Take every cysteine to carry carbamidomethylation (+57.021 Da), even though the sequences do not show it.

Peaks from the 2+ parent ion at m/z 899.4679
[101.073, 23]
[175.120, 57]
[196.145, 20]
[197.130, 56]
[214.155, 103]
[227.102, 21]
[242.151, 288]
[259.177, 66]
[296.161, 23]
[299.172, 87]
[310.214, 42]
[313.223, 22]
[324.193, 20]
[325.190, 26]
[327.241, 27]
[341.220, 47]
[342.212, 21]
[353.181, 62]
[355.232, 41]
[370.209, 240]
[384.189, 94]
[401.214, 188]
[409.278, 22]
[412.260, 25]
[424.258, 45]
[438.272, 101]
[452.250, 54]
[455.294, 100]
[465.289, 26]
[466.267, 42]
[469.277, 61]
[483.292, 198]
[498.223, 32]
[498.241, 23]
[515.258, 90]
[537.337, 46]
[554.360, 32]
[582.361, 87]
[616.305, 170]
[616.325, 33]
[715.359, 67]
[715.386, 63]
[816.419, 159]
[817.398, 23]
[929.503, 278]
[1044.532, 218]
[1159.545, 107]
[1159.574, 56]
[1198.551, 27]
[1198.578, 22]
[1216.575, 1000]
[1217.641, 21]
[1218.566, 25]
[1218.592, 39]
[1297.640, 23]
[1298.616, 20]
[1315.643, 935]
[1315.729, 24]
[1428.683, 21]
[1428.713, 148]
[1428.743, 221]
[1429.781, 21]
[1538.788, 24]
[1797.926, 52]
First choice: AGIQIVGDDLTVTNPER
Confidence in the match: 99%
Other possibilities: n/a
Modified residues: none
Formula: C76H128N22O28
Intensity explained: 79%
Bonds covered: 12 of 16
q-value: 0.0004
Order not shown by the fragments: A1-I3, T11-V12, P15-E16
Identified fragments: 175.120 y1, 214.155 a3, 227.102 internal PE, 242.151 b3, 299.172 internal GIQ, 341.220 internal QIV, 342.212 a4, 353.181 b4-NH3, 355.232 internal IQI, 370.209 b4, 384.189 y3-NH3, 401.214 y3, 455.294 a5, 465.289 b5-H2O, 466.267 b5-NH3, 483.292 b5, 498.223 y4-NH3, 515.258 y4, 582.361 b6, 616.305 y5, 816.419 y7, 929.503 y8, 1044.532 y9, 1159.545 y10, 1198.578 y11-H2O, 1216.575 y11, 1297.640 y12-H2O, 1298.616 y12-NH3, 1315.643 y12, 1428.743 y13, 1538.788 y14-H2O, 1797.926 prec

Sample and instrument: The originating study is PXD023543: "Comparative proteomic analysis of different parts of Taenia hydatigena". Derived from Taenia hydatigena. Proteolysis was carried out with trypsin. Spectra were acquired on TripleTOF 5600.